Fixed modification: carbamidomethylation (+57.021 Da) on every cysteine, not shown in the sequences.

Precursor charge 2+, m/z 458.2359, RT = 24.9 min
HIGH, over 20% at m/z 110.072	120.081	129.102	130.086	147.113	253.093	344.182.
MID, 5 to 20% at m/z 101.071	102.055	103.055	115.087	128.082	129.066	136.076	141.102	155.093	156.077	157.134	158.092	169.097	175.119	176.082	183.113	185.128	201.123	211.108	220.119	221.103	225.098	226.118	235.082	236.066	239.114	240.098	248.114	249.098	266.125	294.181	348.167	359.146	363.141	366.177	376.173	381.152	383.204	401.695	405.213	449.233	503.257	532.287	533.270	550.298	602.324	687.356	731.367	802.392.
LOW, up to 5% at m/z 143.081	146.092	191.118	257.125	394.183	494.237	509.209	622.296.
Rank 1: LDHQQFK, firm
Formula: C41H62N12O12; Calculated mass: 914.4610 Da; Mass error: -4.1 ppm; Matched intensity: 67%; Cleavages seen: 6 of 6; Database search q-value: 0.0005; Protein match: BMA-SPC-1 (Bma-spc-1, A0A0H5S2L4); Residues: 2294-2300; Observed mass: 914.457 Da
Peak labels:
ion	m/z
immonium Q	101.071
immonium H	110.072
immonium F	120.081
y1-18	129.102
y1-17	130.086
y1	147.113
a2	201.123
b2-18	211.108
internal DH-28	225.098
internal DH	253.093
internal QQ	257.125
internal HQ	266.125
y2	294.181
y5^2	344.182
b3-18	348.167
b3	366.177
internal DHQ	381.152
internal HQQ	394.183
y6^2	401.695
y3-17	405.213
p-18^2	449.233
b4	494.237
internal DHQQ	509.209
y4-18	532.287
y4-17	533.270
y4	550.298
b5	622.296
y5	687.356
y6	802.392

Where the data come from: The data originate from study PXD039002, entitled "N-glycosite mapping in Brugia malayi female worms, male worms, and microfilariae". In terms of species, the sample is from Brugia malayi. Conditions of this sample: material: microfilariae; time: microfilariae; treatment: PNGase F deglycosylation in 18O water; extract: total tryptic peptides (no enrichment). The peptides result from digestion with trypsin. Setup: Q Exactive, HCD.